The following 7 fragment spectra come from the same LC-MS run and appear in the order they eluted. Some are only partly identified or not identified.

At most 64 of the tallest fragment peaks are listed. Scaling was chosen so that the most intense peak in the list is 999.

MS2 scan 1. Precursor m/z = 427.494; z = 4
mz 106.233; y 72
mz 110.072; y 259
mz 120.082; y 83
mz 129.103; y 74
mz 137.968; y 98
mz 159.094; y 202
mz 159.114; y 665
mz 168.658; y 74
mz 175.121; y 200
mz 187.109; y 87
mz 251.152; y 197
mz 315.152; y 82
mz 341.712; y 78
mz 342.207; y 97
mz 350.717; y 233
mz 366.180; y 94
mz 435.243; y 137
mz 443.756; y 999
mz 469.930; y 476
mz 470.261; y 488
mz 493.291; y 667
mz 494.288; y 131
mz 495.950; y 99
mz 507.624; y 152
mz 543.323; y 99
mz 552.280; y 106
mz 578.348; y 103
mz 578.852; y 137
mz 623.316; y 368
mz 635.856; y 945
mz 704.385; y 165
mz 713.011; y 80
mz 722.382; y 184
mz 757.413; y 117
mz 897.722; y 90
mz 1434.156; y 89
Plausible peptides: {"SVLHDAVVWQLAGRR": 0.99}
PTMs: none
Molecular formula: C76H123N25O20
Calculated monoisotopic mass: 1705.9376 Da
Fragment annotation:
mz 106.233; y 72; ion ?
mz 110.072; y 259; ion imm. H
mz 120.082; y 83; ion ?
mz 129.103; y 74; ion ?
mz 137.968; y 98; ion ?
mz 159.094; y 202; ion imm. W
mz 159.114; y 665; ion a2
mz 168.658; y 74; ion ?
mz 175.121; y 200; ion y1
mz 187.109; y 87; ion b2
mz 251.152; y 197; ion int LH
mz 315.152; y 82; ion ?
mz 341.712; y 78; ion ?
mz 342.207; y 97; ion y6-NH3++
mz 350.717; y 233; ion y6++
mz 366.180; y 94; ion int LHD
mz 435.243; y 137; ion y7-NH3++
mz 443.756; y 999; ion y7++
mz 469.930; y 476; ion y12+++
mz 470.261; y 488; ion y12+++ isotope
mz 493.291; y 667; ion y8++
mz 494.288; y 131; ion ?
mz 495.950; y 99; ion ?
mz 507.624; y 152; ion y13+++
mz 543.323; y 99; ion ?
mz 552.280; y 106; ion b5
mz 578.348; y 103; ion y10++
mz 578.852; y 137; ion y10++ isotope
mz 623.316; y 368; ion b6
mz 635.856; y 945; ion y11++
mz 704.385; y 165; ion y12++
mz 713.011; y 80; ion ?
mz 722.382; y 184; ion b7
mz 757.413; y 117; ion ?
mz 897.722; y 90; ion ?
mz 1434.156; y 89; ion ?

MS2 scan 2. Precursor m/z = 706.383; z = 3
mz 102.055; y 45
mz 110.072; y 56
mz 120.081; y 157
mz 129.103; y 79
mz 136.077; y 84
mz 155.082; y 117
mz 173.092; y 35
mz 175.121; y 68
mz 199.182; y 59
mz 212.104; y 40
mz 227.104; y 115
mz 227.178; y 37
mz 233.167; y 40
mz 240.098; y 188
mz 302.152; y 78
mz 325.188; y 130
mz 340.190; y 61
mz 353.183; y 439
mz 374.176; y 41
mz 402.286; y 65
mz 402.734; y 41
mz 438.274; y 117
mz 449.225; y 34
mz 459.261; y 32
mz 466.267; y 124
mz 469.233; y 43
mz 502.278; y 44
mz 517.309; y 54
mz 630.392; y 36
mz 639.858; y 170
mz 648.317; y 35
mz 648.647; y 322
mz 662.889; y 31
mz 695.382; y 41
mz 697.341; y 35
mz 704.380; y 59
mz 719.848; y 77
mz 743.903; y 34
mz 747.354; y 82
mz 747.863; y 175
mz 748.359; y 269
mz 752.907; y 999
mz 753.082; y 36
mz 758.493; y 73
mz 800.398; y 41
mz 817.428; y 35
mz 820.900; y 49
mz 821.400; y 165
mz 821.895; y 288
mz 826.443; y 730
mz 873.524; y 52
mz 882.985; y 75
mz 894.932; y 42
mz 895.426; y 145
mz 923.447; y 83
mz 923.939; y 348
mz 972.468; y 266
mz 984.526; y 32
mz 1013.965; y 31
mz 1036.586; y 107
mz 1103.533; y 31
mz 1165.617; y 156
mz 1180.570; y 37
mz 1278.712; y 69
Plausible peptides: {"(pyro)-EQLIFPEIEYDKIDKVR": 0.75}
Fragment annotation:
mz 102.055; y 45; ion imm. E
mz 110.072; y 56; ion ?
mz 120.081; y 157; ion imm. F
mz 129.103; y 79; ion ?
mz 136.077; y 84; ion imm. Y
mz 155.082; y 117; ion ?
mz 173.092; y 35; ion ?
mz 175.121; y 68; ion y1
mz 199.182; y 59; ion int LI-CO
mz 212.104; y 40; ion a2
mz 227.104; y 115; ion int PE
mz 227.178; y 37; ion int LI
mz 233.167; y 40; ion ?
mz 240.098; y 188; ion b2
mz 302.152; y 78; ion ?
mz 325.188; y 130; ion a3
mz 340.190; y 61; ion int PEI
mz 353.183; y 439; ion b3
mz 374.176; y 41; ion int FPE
mz 402.286; y 65; ion y3
mz 402.734; y 41; ion ?
mz 438.274; y 117; ion a4
mz 449.225; y 34; ion ?
mz 459.261; y 32; ion ?
mz 466.267; y 124; ion b4
mz 469.233; y 43; ion int PEIE
mz 502.278; y 44; ion ?
mz 517.309; y 54; ion y4
mz 630.392; y 36; ion y5
mz 639.858; y 170; ion y10++
mz 648.317; y 35; ion ?
mz 648.647; y 322; ion ?
mz 662.889; y 31; ion ?
mz 695.382; y 41; ion y11-H2O++
mz 697.341; y 35; ion ?
mz 704.380; y 59; ion y11++
mz 719.848; y 77; ion ?
mz 743.903; y 34; ion y12-H2O++
mz 747.354; y 82; ion ?
mz 747.863; y 175; ion ?
mz 748.359; y 269; ion ?
mz 752.907; y 999; ion y12++
mz 753.082; y 36; ion ?
mz 758.493; y 73; ion y6
mz 800.398; y 41; ion ?
mz 817.428; y 35; ion y13-H2O++
mz 820.900; y 49; ion ?
mz 821.400; y 165; ion ?
mz 821.895; y 288; ion ?
mz 826.443; y 730; ion y13++
mz 873.524; y 52; ion y7
mz 882.985; y 75; ion y14++
mz 894.932; y 42; ion ?
mz 895.426; y 145; ion ?
mz 923.447; y 83; ion ?
mz 923.939; y 348; ion ?
mz 972.468; y 266; ion ?
mz 984.526; y 32; ion ?
mz 1013.965; y 31; ion ?
mz 1036.586; y 107; ion y8
mz 1103.533; y 31; ion ?
mz 1165.617; y 156; ion y9
mz 1180.570; y 37; ion ?
mz 1278.712; y 69; ion y10

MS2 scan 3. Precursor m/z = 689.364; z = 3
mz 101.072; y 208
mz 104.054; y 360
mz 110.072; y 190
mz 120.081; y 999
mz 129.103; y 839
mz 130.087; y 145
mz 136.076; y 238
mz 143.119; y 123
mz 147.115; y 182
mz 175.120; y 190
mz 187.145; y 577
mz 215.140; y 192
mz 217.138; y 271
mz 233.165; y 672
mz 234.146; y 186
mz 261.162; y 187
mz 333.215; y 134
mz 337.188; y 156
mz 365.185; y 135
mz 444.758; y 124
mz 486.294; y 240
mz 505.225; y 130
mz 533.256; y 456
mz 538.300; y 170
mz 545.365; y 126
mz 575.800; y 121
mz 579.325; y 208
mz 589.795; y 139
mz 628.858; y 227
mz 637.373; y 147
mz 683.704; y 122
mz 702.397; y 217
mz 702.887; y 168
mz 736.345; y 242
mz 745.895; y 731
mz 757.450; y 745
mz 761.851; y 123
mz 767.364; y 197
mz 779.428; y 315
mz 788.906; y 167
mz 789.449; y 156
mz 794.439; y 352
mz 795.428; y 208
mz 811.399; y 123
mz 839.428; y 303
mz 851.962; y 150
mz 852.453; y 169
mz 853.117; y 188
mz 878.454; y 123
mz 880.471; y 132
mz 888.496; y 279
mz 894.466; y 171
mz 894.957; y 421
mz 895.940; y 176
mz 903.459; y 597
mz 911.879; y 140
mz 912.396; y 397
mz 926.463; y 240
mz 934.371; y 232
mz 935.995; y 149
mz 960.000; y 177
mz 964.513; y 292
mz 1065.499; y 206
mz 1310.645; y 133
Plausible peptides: {"FLQTSHISEIMPDVLVSK + a sodium ion in place of a proton (+21.982 Da) (site open)": 0.90}
Fragment annotation:
mz 101.072; y 208; ion imm. Q
mz 104.054; y 360; ion imm. M
mz 110.072; y 190; ion imm. H
mz 120.081; y 999; ion imm. F
mz 129.103; y 839; ion y1-H2O
mz 130.087; y 145; ion y1-NH3
mz 136.076; y 238; ion ?
mz 143.119; y 123; ion ?
mz 147.115; y 182; ion y1
mz 175.120; y 190; ion ?
mz 187.145; y 577; ion ?
mz 215.140; y 192; ion y4-NH3++
mz 217.138; y 271; ion ?
mz 233.165; y 672; ion a2
mz 234.146; y 186; ion y2
mz 261.162; y 187; ion b2
mz 333.215; y 134; ion y3
mz 337.188; y 156; ion ?
mz 365.185; y 135; ion ?
mz 444.758; y 124; ion ?
mz 486.294; y 240; ion ?
mz 505.225; y 130; ion ?
mz 533.256; y 456; ion b9++
mz 538.300; y 170; ion ?
mz 545.365; y 126; ion y5
mz 575.800; y 121; ion ?
mz 579.325; y 208; ion ?
mz 589.795; y 139; ion b10++
mz 628.858; y 227; ion ?
mz 637.373; y 147; ion ?
mz 683.704; y 122; ion ?
mz 702.397; y 217; ion ?
mz 702.887; y 168; ion ?
mz 736.345; y 242; ion ?
mz 745.895; y 731; ion ?
mz 757.450; y 745; ion y7
mz 761.851; y 123; ion ?
mz 767.364; y 197; ion ?
mz 779.428; y 315; ion ?
mz 788.906; y 167; ion y14++
mz 789.449; y 156; ion ?
mz 794.439; y 352; ion ?
mz 795.428; y 208; ion ?
mz 811.399; y 123; ion ?
mz 839.428; y 303; ion y15++
mz 851.962; y 150; ion ?
mz 852.453; y 169; ion ?
mz 853.117; y 188; ion ?
mz 878.454; y 123; ion ?
mz 880.471; y 132; ion ?
mz 888.496; y 279; ion y8
mz 894.466; y 171; ion y16-H2O++
mz 894.957; y 421; ion y16-NH3++
mz 895.940; y 176; ion ?
mz 903.459; y 597; ion y16++
mz 911.879; y 140; ion ?
mz 912.396; y 397; ion ?
mz 926.463; y 240; ion ?
mz 934.371; y 232; ion ?
mz 935.995; y 149; ion ?
mz 960.000; y 177; ion y17++
mz 964.513; y 292; ion ?
mz 1065.499; y 206; ion b9
mz 1310.645; y 133; ion ?

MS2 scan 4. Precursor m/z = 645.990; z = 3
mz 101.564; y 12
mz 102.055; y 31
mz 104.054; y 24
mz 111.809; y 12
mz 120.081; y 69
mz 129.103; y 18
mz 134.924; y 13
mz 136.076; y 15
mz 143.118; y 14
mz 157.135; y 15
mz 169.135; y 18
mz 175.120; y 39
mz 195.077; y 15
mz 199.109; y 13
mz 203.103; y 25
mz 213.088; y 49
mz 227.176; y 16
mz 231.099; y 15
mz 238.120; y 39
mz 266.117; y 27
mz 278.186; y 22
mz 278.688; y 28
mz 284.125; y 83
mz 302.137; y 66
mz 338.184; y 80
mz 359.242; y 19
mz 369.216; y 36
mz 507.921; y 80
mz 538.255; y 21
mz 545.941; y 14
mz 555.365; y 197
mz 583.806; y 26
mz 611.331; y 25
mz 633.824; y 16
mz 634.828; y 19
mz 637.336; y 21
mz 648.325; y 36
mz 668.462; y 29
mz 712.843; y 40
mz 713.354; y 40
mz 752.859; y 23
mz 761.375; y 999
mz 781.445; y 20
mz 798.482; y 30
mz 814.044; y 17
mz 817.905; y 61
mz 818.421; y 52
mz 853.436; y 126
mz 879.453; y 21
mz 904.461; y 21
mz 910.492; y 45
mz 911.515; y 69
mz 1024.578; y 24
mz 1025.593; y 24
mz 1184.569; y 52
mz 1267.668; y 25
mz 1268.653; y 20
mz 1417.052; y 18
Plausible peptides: no reliable match

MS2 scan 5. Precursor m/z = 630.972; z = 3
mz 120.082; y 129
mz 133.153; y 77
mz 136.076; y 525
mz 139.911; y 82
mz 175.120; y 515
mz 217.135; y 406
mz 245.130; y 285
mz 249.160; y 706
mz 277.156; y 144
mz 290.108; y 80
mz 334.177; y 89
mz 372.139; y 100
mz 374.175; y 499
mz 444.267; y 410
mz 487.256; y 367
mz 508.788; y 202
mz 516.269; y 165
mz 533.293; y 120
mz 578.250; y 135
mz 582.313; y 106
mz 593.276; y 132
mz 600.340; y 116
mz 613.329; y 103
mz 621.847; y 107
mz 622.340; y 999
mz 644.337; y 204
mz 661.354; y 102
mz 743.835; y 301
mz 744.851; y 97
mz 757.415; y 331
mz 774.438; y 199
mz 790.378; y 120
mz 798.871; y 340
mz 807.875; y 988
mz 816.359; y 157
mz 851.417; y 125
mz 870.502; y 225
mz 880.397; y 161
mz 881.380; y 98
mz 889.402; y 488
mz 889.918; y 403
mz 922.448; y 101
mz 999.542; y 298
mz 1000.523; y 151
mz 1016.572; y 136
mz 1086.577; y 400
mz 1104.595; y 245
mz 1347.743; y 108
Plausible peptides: {"LYGAGQDLLADAFSGNIK with a calcium ion in place of two protons (+37.947 Da); the site is not settled": 0.30}
Fragment annotation:
mz 120.082; y 129; ion imm. F
mz 133.153; y 77; ion ?
mz 136.076; y 525; ion imm. Y
mz 139.911; y 82; ion ?
mz 175.120; y 515; ion ?
mz 217.135; y 406; ion ?
mz 245.130; y 285; ion ?
mz 249.160; y 706; ion a2
mz 277.156; y 144; ion b2
mz 290.108; y 80; ion ?
mz 334.177; y 89; ion b3
mz 372.139; y 100; ion ?
mz 374.175; y 499; ion ?
mz 444.267; y 410; ion ?
mz 487.256; y 367; ion ?
mz 508.788; y 202; ion ?
mz 516.269; y 165; ion ?
mz 533.293; y 120; ion ?
mz 578.250; y 135; ion ?
mz 582.313; y 106; ion ?
mz 593.276; y 132; ion ?
mz 600.340; y 116; ion ?
mz 613.329; y 103; ion ?
mz 621.847; y 107; ion ?
mz 622.340; y 999; ion ?
mz 644.337; y 204; ion ?
mz 661.354; y 102; ion ?
mz 743.835; y 301; ion y14++
mz 744.851; y 97; ion ?
mz 757.415; y 331; ion ?
mz 774.438; y 199; ion ?
mz 790.378; y 120; ion ?
mz 798.871; y 340; ion y16-H2O++
mz 807.875; y 988; ion y16++
mz 816.359; y 157; ion ?
mz 851.417; y 125; ion y8
mz 870.502; y 225; ion ?
mz 880.397; y 161; ion y17-H2O++
mz 881.380; y 98; ion ?
mz 889.402; y 488; ion y17++
mz 889.918; y 403; ion ?
mz 922.448; y 101; ion y9
mz 999.542; y 298; ion ?
mz 1000.523; y 151; ion ?
mz 1016.572; y 136; ion ?
mz 1086.577; y 400; ion ?
mz 1104.595; y 245; ion ?
mz 1347.743; y 108; ion ?

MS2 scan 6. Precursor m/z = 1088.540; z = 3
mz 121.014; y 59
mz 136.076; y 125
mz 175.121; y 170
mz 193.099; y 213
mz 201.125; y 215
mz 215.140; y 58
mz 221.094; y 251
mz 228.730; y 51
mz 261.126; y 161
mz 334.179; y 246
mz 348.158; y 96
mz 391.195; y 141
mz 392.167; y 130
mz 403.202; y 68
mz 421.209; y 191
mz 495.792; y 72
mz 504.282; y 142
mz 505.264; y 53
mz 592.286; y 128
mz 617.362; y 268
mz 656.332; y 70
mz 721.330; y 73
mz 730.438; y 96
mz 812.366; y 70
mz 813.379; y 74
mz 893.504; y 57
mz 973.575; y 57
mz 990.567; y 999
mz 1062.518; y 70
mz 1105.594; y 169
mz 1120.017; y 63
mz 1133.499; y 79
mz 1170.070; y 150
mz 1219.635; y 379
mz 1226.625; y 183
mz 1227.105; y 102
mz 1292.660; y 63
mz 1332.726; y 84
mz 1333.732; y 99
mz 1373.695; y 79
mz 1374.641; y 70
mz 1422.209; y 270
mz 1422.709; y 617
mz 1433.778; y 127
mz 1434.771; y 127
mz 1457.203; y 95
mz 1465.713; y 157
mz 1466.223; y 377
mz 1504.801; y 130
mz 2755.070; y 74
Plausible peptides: not identified

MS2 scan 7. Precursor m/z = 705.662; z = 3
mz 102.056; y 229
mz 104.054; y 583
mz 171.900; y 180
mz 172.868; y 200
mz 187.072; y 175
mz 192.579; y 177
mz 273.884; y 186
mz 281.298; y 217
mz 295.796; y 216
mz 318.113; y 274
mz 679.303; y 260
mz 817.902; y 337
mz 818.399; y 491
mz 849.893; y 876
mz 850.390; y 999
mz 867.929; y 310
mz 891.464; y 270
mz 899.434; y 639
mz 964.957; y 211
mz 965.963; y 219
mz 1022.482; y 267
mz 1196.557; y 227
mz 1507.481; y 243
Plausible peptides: {"ADMVDDAELLELVEM(ox)EVR + a sodium ion in place of a proton (+21.982 Da) (site open)": 0.40}
Fragment annotation:
mz 102.056; y 229; ion imm. E
mz 104.054; y 583; ion imm. M
mz 171.900; y 180; ion ?
mz 172.868; y 200; ion ?
mz 187.072; y 175; ion b2
mz 192.579; y 177; ion ?
mz 273.884; y 186; ion ?
mz 281.298; y 217; ion ?
mz 295.796; y 216; ion ?
mz 318.113; y 274; ion b3
mz 679.303; y 260; ion y5
mz 817.902; y 337; ion y14-CH4SO++
mz 818.399; y 491; ion y14-CH4SO++ isotope
mz 849.893; y 876; ion y14++
mz 850.390; y 999; ion y14++ isotope
mz 867.929; y 310; ion ?
mz 891.464; y 270; ion y7
mz 899.434; y 639; ion y15++
mz 964.957; y 211; ion y16++
mz 965.963; y 219; ion ?
mz 1022.482; y 267; ion y17++
mz 1196.557; y 227; ion ?
mz 1507.481; y 243; ion ?

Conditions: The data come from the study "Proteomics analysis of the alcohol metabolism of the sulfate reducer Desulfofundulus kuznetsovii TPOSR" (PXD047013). Taxon: Desulfofundulus sp. TPOSR. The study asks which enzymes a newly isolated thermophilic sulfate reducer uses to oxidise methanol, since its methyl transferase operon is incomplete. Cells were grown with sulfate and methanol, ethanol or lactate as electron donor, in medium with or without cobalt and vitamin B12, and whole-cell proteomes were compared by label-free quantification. Sample conditions: strain: TPOSR (DSM 110707); genome: GCF_011393055.1; material: cells; treatment: lactate (20 mM) as electron donor; time: mid-exponential phase. Proteolysis: trypsin. Spectra were acquired by HCD fragmentation; the instrument was Orbitrap Exploris 480.